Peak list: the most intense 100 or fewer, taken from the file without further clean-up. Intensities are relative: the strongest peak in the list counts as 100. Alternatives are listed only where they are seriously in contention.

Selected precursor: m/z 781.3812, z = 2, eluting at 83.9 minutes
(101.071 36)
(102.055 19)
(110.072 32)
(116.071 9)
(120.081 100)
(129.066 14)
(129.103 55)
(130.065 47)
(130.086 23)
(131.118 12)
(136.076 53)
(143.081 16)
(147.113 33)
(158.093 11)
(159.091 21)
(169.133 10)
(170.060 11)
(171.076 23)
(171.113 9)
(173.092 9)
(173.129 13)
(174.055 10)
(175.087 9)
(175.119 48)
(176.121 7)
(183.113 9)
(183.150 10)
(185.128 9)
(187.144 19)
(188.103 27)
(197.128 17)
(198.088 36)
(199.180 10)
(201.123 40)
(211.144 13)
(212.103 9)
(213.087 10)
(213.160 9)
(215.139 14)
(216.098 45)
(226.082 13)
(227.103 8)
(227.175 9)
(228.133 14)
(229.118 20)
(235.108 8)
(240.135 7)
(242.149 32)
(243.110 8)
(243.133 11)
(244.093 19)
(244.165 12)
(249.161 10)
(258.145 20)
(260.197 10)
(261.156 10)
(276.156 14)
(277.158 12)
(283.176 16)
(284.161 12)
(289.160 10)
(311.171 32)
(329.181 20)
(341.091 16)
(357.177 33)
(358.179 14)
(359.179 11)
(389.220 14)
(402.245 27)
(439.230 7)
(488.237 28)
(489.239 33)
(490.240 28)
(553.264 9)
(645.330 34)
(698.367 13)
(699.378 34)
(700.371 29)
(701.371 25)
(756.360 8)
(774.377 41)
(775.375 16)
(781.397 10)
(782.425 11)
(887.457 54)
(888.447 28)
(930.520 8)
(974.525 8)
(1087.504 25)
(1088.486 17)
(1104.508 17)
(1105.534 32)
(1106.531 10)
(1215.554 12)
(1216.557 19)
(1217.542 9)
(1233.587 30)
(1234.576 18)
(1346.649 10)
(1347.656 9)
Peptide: NTIQW(diox)LENELNR
Estimated confidence: very likely
Elemental formula: C66H104N20O24; Calculated monoisotopic mass: 1560.7532 Da; Share of listed intensity explained: 36%; Backbone bonds with an ion: 9 of 11; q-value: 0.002; Order not shown by the fragments: N1-T2, N8-E9
What each peak is: imm(Q) = 101.07; imm(E) = 102.06; y1-NH3 = 158.09; imm(W) = 159.09; y1 = 175.12; y1 M+1 = 176.12; a2 = 188.10; b2-H2O = 198.09; b2 = 216.10; y2 = 289.16; b3-H2O = 311.17; b3 = 329.18; internal LEN = 357.18; internal LEN M+1 = 358.18; y3 = 402.25; b4-H2O = 439.23; y8(2+) = 553.26; y5 = 645.33; y6-H2O = 756.36; y6 = 774.38; y6 M+1 = 775.38; y7 = 887.46; y8-H2O = 1087.50; y8-NH3 = 1088.49; y8 = 1105.53; y8 M+1 = 1106.53; y9-H2O = 1215.55; y9-NH3 = 1216.56; y9 = 1233.59; y10 = 1346.65; y10 M+1 = 1347.66

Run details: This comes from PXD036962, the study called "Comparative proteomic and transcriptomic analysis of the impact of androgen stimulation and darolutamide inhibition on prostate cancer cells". Sample species: Homo sapiens. The sample: strain: VCaP; material: prostate cancer cell line. The enzyme used for digestion was trypsin. Tandem mass spectra were obtained on Q Exactive Plus by means of HCD fragmentation.